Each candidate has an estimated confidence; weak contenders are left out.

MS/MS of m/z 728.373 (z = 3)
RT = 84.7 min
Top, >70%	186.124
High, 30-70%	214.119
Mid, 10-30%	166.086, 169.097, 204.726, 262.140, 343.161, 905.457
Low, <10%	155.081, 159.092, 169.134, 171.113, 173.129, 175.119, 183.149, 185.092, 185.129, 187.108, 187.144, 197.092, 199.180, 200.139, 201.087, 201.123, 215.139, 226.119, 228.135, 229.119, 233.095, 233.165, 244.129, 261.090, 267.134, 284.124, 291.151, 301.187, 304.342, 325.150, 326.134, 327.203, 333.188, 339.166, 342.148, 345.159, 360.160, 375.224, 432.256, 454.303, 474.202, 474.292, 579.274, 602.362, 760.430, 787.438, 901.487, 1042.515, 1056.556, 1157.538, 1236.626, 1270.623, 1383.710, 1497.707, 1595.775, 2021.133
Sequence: NVEMVNLLLDHGASTDVIDK - high
PTMs: none
Calculated mass: 2182.0940 Da
Matched intensity: 63%
Cleavages seen: 11 of 19
Precursor neutral mass: 2182.097 Da
Residues whose order the peaks leave open: N1-V2, V5-L7, G12-D16, D19-K20
Fragment matches: 186.124 -> a2+, 197.092 -> b2-NH3+, 200.139 -> int(NL-CO), 201.123 -> int(VE-CO), 214.119 -> b2+, 228.135 -> int(NL), 229.119 -> int(VE), 233.095 -> int(EM-CO), 244.129 -> y2-H2O+, 261.090 -> int(EM), 262.140 -> y2+, 325.150 -> b3-H2O+, 326.134 -> b3-NH3+, 327.203 -> int(VNL), 342.148 -> int(VEM-H2O), 343.161 -> b3+, 345.159 -> int(MVN), 360.160 -> int(VEM), 375.224 -> y3+, 454.303 -> int(NLLL), 474.202 -> b4+, 474.292 -> y4+, 579.274 -> y11++, 905.457 -> y9+, 1042.515 -> y10+, 1157.538 -> y11+, 1270.623 -> y12+, 1383.710 -> y13+

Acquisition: Cleaved with trypsin. MS/MS acquired on Q Exactive.